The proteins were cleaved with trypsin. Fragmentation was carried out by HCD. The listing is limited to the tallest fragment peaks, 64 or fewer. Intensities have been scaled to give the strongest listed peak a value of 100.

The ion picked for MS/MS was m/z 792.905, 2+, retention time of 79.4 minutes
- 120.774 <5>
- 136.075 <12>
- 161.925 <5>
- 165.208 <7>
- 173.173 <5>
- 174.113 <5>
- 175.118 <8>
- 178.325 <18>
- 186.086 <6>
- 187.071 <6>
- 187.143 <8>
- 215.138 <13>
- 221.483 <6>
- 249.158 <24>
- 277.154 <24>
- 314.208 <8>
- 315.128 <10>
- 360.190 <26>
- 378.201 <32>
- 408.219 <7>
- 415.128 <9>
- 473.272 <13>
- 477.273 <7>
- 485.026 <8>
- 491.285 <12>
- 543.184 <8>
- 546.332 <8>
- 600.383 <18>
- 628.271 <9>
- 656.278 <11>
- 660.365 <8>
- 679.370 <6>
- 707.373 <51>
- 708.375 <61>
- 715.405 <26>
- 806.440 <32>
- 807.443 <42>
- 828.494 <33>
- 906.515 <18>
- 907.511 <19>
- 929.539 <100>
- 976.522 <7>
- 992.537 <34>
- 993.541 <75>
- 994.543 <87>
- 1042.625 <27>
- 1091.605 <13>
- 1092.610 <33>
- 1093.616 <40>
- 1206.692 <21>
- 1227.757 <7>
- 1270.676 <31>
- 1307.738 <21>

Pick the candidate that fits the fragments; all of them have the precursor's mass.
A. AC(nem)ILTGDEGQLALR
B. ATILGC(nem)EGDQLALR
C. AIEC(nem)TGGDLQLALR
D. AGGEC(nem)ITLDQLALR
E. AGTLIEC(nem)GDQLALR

Chosen: D (AGGEC(nem)ITLDQLALR). Matching the b and y ions to the spectrum gives 2 for A, 3 for B, 3 for C, 11 for D and 3 for E.

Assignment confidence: high, 99%
Fragment matches:
m/z 175.118: y1 +R
m/z 600.383: y5
m/z 715.405: y6 +D
m/z 828.494: y7 +L
m/z 929.539: y8 +T
m/z 1042.625: y9 +I
m/z 1270.676: y10 +C(nem)
m/z 186.086: b3 +AGG
m/z 315.128: b4 +E
m/z 543.184: b5 +C(nem)
m/z 656.278: b6 +I
m/z 628.271: a6
m/z 415.128: GEC(nem) internal
Apparently also in the isolation window: LYTLVSVVPTTNFK (2+), giving b2 277.154, b3 378.201, y3 408.219, b4 491.285, y6 707.373, y7 806.440, y9 992.537, y10 1091.605